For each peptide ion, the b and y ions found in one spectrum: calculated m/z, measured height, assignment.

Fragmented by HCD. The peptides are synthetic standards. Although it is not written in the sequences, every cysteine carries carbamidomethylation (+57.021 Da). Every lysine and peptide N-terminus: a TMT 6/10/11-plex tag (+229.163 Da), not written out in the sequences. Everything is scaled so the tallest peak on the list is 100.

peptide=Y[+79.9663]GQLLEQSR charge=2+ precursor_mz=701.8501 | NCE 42
175.119 [93.0] = y1
262.151 [25.0] = y2
390.210 [60.0] = y3
473.200 [27.0] = b1
519.252 [24.0] = y4
530.221 [17.0] = b2
632.336 [21.0] = y5
658.280 [100.0] = b3
745.420 [12.0] = y6
771.364 [72.0] = b4
873.479 [5.0] = y7
884.448 [30.0] = b5
930.500 [24.0] = y8
1013.491 [22.0] = b6
1141.549 [4.0] = b7

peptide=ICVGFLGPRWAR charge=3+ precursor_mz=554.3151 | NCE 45
175.119 [70.0] = y1
246.156 [11.0] = y2
343.198 [5.0] = y5²⁺
343.254 [50.0] = b1
371.709 [5.0] = y6²⁺
428.251 [4.0] = y7²⁺
432.235 [25.0] = y3
501.785 [2.0] = y8²⁺
503.285 [93.0] = b2
530.296 [5.0] = y9²⁺
579.830 [4.0] = y10²⁺
602.353 [27.0] = b3
615.355 [7.0] = b9²⁺
659.375 [100.0] = b4
659.846 [13.0] = y11²⁺
685.389 [2.0] = y5
742.411 [4.0] = y6
743.913 [1.0] = b11²⁺
806.443 [25.0] = b5
855.495 [3.0] = y7
919.527 [4.0] = b6
976.549 [3.0] = b7
1002.563 [7.0] = y8
1059.585 [6.0] = y9
1158.653 [2.0] = y10
1318.684 [2.0] = y11

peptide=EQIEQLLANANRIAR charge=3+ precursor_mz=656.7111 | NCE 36
175.119 [100.0] = y1
246.156 [13.0] = y2
258.174 [6.0] = y4²⁺
315.196 [4.0] = y5²⁺
350.714 [10.0] = y6²⁺
359.213 [30.0] = b1
407.736 [6.0] = y7²⁺
443.254 [11.0] = y8²⁺
487.271 [77.0] = b2
499.796 [9.0] = y9²⁺
515.341 [2.0] = y4
556.338 [7.0] = y10²⁺
600.355 [81.0] = b3
620.368 [39.0] = y11²⁺
629.384 [4.0] = y5
684.889 [17.0] = y12²⁺
700.421 [5.0] = y6
729.398 [94.0] = b4
741.431 [16.0] = y13²⁺
805.447 [48.0] = b12²⁺
814.464 [9.0] = y7
857.457 [93.0] = b5
861.989 [23.0] = b13²⁺
885.501 [16.0] = y8
897.507 [42.0] = b14²⁺
970.541 [36.0] = b6
998.585 [7.0] = y9
1083.625 [8.0] = b7
1111.669 [2.0] = y10
1154.662 [2.0] = b8

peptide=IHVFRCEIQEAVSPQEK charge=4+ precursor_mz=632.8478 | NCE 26
290.194 [1.0] = b3²⁺
317.192 [5.0] = y3²⁺
343.254 [10.0] = b1
365.718 [72.0] = y4²⁺
376.276 [34.0] = y1
391.213 [2.0] = b7³⁺
409.234 [15.0] = y5²⁺
441.779 [1.0] = b5²⁺
471.594 [9.0] = b9³⁺
480.313 [5.0] = b2
505.318 [51.0] = y2
514.608 [14.0] = b10³⁺
538.287 [6.0] = b11³⁺
579.382 [2.0] = b3
586.316 [15.0] = b7²⁺
600.321 [3.0] = b13³⁺
622.838 [2.0] = y9²⁺
633.377 [100.0] = y3
642.858 [21.0] = b8²⁺
706.887 [32.0] = b9²⁺
726.450 [1.0] = b4
730.430 [55.0] = y4
771.408 [81.0] = b10²⁺
806.927 [92.0] = b11²⁺
817.462 [18.0] = y5
856.461 [30.0] = b12²⁺
899.977 [20.0] = b13²⁺
901.967 [2.0] = y13²⁺
916.530 [3.0] = y6
1284.708 [2.0] = b8
1412.767 [1.0] = b9
1612.847 [1.0] = b11

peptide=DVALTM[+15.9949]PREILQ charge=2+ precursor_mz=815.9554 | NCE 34
147.076 [21.0] = y1
260.160 [17.0] = y2
345.197 [100.0] = b1
444.266 [45.0] = b2
502.287 [1.0] = y4
515.303 [63.0] = b3
565.315 [4.0] = b8²⁺
628.387 [40.0] = b4
629.837 [6.0] = b9²⁺
658.388 [2.0] = y5
686.379 [8.0] = b10²⁺
729.434 [34.0] = b5
742.921 [13.0] = b11²⁺
755.441 [26.0] = y6
876.470 [14.0] = b6
902.476 [2.0] = y7
1003.524 [3.0] = y8
1116.608 [3.0] = y9
1187.645 [5.0] = y10
1286.714 [4.0] = y11

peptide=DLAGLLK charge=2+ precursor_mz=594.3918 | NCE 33
345.197 [100.0] = b1
376.276 [77.0] = y1
458.281 [63.0] = b2
489.360 [51.0] = y2
529.318 [70.0] = b3
586.340 [35.0] = b4
602.444 [13.0] = y3
659.465 [87.0] = y4
699.424 [72.0] = b5
730.502 [77.0] = y5
812.508 [39.0] = b6
843.586 [71.0] = y6

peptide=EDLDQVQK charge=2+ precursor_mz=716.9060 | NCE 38
359.213 [34.0] = b1
376.276 [58.0] = y1
474.240 [95.0] = b2
504.334 [54.0] = y2
587.324 [18.0] = b3
603.403 [24.0] = y3
702.351 [100.0] = b4
731.461 [47.0] = y4
830.409 [45.0] = b5
846.488 [14.0] = y5
929.478 [24.0] = b6
959.572 [18.0] = y6
1057.536 [12.0] = b7
1074.599 [8.0] = y7

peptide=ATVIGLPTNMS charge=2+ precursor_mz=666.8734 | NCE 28
237.090 [5.0] = y2
301.207 [1.0] = b1
351.133 [3.0] = y3
402.255 [2.0] = b2
501.323 [8.0] = b3
549.234 [35.0] = y5
671.429 [35.0] = b5
784.513 [100.0] = b6
982.613 [4.0] = b8
1096.656 [5.0] = b9